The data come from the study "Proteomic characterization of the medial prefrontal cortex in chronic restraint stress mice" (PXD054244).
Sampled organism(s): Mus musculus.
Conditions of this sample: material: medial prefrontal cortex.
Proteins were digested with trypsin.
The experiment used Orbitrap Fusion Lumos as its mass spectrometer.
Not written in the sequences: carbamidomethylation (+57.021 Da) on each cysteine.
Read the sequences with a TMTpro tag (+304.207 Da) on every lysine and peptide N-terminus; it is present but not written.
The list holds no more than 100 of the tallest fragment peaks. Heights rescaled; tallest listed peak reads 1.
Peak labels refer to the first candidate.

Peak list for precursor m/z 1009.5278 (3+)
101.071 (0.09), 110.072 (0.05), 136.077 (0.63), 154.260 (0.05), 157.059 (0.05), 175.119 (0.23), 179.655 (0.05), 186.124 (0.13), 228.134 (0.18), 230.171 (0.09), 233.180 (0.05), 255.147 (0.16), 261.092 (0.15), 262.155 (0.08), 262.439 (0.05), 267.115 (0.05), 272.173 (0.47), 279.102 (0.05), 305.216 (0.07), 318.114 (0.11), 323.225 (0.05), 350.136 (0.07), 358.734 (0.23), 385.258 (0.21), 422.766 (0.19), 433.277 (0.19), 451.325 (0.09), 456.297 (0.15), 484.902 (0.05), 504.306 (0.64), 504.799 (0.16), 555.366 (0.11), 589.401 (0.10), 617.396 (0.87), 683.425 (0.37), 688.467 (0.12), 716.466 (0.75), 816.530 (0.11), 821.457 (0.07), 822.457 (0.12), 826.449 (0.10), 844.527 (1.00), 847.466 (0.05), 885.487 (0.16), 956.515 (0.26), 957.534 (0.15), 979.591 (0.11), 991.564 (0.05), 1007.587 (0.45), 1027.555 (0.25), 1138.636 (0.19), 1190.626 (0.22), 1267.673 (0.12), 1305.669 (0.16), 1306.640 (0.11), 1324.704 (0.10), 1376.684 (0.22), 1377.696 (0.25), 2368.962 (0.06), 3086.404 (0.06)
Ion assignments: 175.119 y(1); 272.173 y(2); 385.258 y(3); 456.297 y(4); 555.366 y(5); 683.425 y(6); 885.487 y(8); 956.515 y(9); 1027.555 y(10); 1190.626 y(11); 1305.669 y(12); 1376.684 y(13); 433.277 b(1); 504.306 b(2); 617.396 b(3); 716.466 b(4); 844.527 b(5); 1007.587 b(6); 1138.636 b(7); 1267.673 b(8); 1324.704 b(9); 255.147 y(2)-NH3; 589.401 a(3); 688.467 a(4); 816.530 a(5); 979.591 a(6); 228.134 int VQ; 261.092 int ME; 318.114 int MEG; 350.136 int ADY; 101.071 Q immonium; 136.077 Y immonium; 305.216 tag ion; 1377.696 y(13) 13C
Shortlist:
- QALVQYMEGLNVADYAASDQVALPR (99%)
Modifications: only the fixed ones
Molecular formula: C127[13C]7H213N33[15N]2O42S
Monoisotopic mass: 3025.5504 Da
Mass error: +3.7 ppm
Intensity explained: 80%
Cleavages seen: 21 of 24
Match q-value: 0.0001
Neutral mass: 3025.562 Da